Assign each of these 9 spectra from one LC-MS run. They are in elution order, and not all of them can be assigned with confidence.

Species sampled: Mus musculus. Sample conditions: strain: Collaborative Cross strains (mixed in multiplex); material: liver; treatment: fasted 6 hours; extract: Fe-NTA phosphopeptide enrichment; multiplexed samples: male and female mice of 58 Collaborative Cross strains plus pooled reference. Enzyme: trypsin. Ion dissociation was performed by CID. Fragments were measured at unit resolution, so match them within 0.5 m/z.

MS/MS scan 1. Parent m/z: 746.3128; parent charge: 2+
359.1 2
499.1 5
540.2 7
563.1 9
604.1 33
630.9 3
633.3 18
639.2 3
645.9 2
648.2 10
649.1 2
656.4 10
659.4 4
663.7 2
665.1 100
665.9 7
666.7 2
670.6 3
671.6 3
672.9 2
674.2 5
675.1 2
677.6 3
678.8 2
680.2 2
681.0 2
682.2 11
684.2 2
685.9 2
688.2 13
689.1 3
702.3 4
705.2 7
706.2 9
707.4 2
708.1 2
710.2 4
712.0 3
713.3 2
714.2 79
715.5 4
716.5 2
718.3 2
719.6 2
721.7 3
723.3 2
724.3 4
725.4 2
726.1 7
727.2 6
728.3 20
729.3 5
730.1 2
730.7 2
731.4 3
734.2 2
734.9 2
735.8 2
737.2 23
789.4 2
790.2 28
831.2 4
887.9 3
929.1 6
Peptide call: (+229.16)-M(+15.99)ADTGS(+79.97)PGM(+15.99)QR (prob. 85%) / (+229.16)-M(+15.99)ADT(+79.97)GSPGM(+15.99)QR (prob. 5%)
Calculated monoisotopic mass: 1490.6098 Da
Precursor mass error: +0.9 ppm
Species: Mus musculus
Measured neutral mass: 1490.611 Da
Peaks accounted for (best match): y5 at 604.1, b3 at 563.1, y8-H3PO4 at 831.2, b6-H3PO4 at 790.2, precursor-H2O(2+) at 737.2

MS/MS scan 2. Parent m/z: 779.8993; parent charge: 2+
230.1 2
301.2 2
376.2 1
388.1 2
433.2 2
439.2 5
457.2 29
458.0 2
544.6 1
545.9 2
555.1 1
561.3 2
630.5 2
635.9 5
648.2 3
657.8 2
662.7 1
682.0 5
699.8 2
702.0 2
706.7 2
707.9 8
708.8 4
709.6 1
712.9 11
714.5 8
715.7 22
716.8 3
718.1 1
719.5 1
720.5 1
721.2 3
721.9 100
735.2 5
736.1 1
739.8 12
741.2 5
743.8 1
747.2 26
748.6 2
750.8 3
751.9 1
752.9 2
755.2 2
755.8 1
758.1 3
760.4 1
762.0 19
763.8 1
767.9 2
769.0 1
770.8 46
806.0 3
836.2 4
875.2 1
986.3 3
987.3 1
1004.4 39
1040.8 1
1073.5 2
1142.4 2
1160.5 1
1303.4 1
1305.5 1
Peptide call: (+229.16)-ASS(+79.97)PATSSQGK(+229.16) (prob. 95%)
Calculated monoisotopic mass: 1557.7805 Da
Precursor mass error: +2.2 ppm
Species: Mus musculus
Measured neutral mass: 1557.784 Da
Peaks accounted for: y4 at 648.2, y5 at 735.2, y6 at 836.2, y8 at 1004.4, b1 at 301.2, y8-H2O at 986.3, y9-H3PO4 at 1073.5, y10-H3PO4 at 1160.5, b3-H3PO4 at 457.2, b6-H2O at 806.0, precursor-H2O(2+) at 770.8, b3-H3PO4 isotope at 458.0, y5 isotope at 736.1

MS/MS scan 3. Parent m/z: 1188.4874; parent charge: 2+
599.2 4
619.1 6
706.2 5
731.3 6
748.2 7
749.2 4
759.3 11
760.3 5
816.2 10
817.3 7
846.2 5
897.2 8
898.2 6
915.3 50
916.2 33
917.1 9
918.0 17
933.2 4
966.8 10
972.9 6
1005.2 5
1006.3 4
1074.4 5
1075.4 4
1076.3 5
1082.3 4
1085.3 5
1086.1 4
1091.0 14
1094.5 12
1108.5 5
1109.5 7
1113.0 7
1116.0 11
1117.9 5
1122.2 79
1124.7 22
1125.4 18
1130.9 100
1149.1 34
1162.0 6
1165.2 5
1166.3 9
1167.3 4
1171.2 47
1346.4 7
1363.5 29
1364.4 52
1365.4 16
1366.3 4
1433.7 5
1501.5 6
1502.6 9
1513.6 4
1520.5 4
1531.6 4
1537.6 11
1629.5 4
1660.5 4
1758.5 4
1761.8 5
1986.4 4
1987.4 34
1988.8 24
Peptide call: (+229.16)-SGPQC(+57.02)SS(+79.97)PTC(+57.02)QEETEDVR (prob. 85%) / (+229.16)-SGPQC(+57.02)SSPT(+79.97)C(+57.02)QEETEDVR (prob. 10%)
Calculated monoisotopic mass: 2374.9610 Da
Precursor mass error: -0.3 ppm
Species: Mus musculus
Measured neutral mass: 2374.960 Da
Peaks accounted for (best match): y5 at 619.1, y6 at 748.2, y8 at 1005.2, y9 at 1165.2, y11 at 1363.5, b4 at 599.2, b5 at 759.3, b6 at 846.2, b15 at 1987.4, y11-NH3 at 1346.4, y12-NH3 at 1513.6, b7-H3PO4 at 915.3, a8 at 1082.3, y6 isotope at 749.2, b7-H3PO4 isotope at 916.2, y8 isotope at 1006.3

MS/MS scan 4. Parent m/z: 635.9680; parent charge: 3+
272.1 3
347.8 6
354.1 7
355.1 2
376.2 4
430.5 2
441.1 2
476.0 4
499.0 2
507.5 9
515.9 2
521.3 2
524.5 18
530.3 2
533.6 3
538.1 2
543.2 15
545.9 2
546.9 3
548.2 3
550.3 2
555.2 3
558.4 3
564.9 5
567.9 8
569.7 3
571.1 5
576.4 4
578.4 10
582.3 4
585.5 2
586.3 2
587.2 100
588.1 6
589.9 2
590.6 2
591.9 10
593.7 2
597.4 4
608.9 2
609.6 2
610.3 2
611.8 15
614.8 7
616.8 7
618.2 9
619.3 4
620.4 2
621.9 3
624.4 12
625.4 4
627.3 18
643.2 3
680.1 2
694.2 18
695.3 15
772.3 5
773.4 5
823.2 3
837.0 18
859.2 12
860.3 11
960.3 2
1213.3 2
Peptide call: (+229.16)-EQGVESPGAQPASS(+79.97)PR (prob. 75%) / (+229.16)-EQGVESPGAQPAS(+79.97)SPR (prob. 15%)
Species: Mus musculus
Measured neutral mass: 1904.882 Da
Peaks accounted for (best match): y2 at 272.1, y6 at 694.2, y10(2+) at 524.5, b4 at 643.2, b5 at 772.3, b6 at 859.2, b8(2+) at 507.5, b9(2+) at 543.2

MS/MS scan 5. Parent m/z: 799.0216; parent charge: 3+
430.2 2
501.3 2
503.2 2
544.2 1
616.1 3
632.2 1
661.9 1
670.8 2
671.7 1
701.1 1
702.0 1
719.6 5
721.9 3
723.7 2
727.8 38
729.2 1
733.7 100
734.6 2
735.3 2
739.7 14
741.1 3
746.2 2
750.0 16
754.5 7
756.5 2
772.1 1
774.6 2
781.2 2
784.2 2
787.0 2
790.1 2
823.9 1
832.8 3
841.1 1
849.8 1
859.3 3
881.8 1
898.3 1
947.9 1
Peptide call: (+229.16)-RDDQDEVSS(+79.97)VRS(+79.97)EGGTIR (prob. 30%) / (+229.16)-RDDQDEVS(+79.97)SVRS(+79.97)EGGTIR (prob. 30%) / (+229.16)-RDDQDEVS(+79.97)S(+79.97)VRSEGGTIR (prob. 20%) / another sequence or form (prob. 20%)
Species: Mus musculus
Measured neutral mass: 2394.043 Da
Peaks accounted for (best match): b3 at 616.1, b5 at 859.3, b5(2+) at 430.2, b17(3+) at 741.1, y7-H2O at 781.2, b11-H3PO4(2+) at 750.0

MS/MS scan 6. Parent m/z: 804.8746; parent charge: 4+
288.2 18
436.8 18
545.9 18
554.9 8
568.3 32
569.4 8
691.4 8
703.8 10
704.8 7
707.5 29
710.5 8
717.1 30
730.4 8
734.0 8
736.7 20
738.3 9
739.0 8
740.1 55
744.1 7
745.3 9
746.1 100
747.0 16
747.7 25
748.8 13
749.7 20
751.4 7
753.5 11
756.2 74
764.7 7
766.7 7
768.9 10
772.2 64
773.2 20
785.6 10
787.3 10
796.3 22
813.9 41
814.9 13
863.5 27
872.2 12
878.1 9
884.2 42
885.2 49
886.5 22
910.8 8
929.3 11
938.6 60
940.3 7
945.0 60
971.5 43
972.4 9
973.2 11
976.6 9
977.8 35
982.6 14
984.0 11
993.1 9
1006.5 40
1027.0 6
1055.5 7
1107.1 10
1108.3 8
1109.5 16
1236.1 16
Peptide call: (+229.16)-ASSSPGRPPS(+79.97)FTQDC(+57.02)SHHSPGLEAEIR (prob. 45%) / (+229.16)-ASSS(+79.97)PGRPPSFTQDC(+57.02)SHHSPGLEAEIR (prob. 35%) / another sequence or form (prob. 20%)
Species: Mus musculus
Measured neutral mass: 3215.469 Da
Peaks accounted for (best match): y2 at 288.2, y6 at 730.4, y7 at 787.3, y8 at 884.2, y9 at 971.5, y10(2+) at 554.9, b7(2+) at 436.8, b17(3+) at 703.8, y18-H3PO4(2+) at 1027.0, y26-H3PO4(3+) at 940.3, b10-H3PO4(2+) at 568.3, b13-H3PO4(2+) at 756.2, b14-H3PO4(2+) at 813.9, y9 isotope at 972.4

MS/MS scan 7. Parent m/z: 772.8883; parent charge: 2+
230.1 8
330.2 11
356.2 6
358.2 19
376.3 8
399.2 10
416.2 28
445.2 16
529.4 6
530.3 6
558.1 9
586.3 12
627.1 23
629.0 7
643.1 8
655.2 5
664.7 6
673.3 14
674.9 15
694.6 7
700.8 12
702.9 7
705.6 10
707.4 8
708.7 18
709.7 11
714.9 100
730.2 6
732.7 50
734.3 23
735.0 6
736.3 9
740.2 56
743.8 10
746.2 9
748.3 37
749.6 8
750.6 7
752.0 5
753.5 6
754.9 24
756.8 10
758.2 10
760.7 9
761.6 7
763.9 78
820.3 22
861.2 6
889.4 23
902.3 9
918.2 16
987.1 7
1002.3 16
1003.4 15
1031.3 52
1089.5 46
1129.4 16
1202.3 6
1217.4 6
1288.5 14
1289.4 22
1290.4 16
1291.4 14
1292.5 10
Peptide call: (+229.16)-QSIS(+79.97)FSGLPSGR (prob. 95%)
Calculated monoisotopic mass: 1543.7599 Da
Precursor mass error: +1.4 ppm
Species: Mus musculus
Measured neutral mass: 1543.762 Da
Peaks accounted for: y4 at 416.2, y5 at 529.4, y6 at 586.3, y7 at 673.3, y8 at 820.3, b1 at 358.2, b2 at 445.2, b8 at 1129.4, y4-NH3 at 399.2, y7-H2O at 655.2, y9-H3PO4 at 889.4, y11-H3PO4 at 1089.5, b4-H2O at 707.4, a1 at 330.2, precursor-H2O(2+) at 763.9

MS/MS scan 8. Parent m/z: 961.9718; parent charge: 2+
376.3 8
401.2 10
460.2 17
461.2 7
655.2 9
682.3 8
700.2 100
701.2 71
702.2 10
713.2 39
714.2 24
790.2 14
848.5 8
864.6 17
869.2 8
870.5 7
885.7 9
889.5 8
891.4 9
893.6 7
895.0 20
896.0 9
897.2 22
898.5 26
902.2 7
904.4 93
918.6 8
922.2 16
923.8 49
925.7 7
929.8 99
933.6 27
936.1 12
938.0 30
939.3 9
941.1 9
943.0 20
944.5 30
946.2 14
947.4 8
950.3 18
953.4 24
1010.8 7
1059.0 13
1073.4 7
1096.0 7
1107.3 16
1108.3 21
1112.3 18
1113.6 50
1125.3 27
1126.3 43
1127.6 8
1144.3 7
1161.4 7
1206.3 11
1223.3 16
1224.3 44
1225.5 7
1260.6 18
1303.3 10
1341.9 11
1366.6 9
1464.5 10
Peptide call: (+229.16)-TEPSS(+79.97)PLSDPSDIIR (prob. 70%) / (+229.16)-TEPS(+79.97)SPLSDPSDIIR (prob. 25%)
Species: Mus musculus
Measured neutral mass: 1921.929 Da
Peaks accounted for (best match): y3 at 401.2, y6 at 700.2, y8 at 902.2, y10 at 1112.3, y12 at 1366.6, b2 at 460.2, b8 at 1108.3, b9 at 1223.3, y6-H2O at 682.3, b5-H3PO4 at 713.2, b9-H3PO4 at 1125.3, b2 isotope at 461.2, b5-H3PO4 isotope at 714.2

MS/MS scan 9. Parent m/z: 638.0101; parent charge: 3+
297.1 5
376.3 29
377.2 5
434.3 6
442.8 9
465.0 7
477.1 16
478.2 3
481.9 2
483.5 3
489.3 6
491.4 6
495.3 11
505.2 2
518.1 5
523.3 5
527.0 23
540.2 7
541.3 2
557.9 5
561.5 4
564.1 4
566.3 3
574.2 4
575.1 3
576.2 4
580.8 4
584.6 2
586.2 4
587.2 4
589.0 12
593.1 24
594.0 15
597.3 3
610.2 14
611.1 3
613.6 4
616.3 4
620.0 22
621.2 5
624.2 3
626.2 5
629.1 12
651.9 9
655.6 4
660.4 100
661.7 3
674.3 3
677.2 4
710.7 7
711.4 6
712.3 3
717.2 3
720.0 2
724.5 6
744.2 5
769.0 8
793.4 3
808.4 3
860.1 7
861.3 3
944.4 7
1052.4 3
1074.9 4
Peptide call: (+42.01)-SS(+79.97)PAQPAVPAPLANLK(+229.16) (prob. 80%) / (+42.01)-S(+79.97)SPAQPAVPAPLANLK(+229.16) (prob. 20%)
Species: Mus musculus
Measured neutral mass: 1911.008 Da
Peaks accounted for (best match): y1 at 376.3, y2 at 489.3, y4 at 674.3, y6(2+) at 442.8, y8(2+) at 527.0, y11(2+) at 660.4, y12(2+) at 724.5, y14(2+) at 808.4, b4 at 465.0, b5 at 593.1, b12(2+) at 620.0, b15(2+) at 769.0, b5-H3PO4 at 495.3, b7-NH3 at 744.2, y1 isotope at 377.2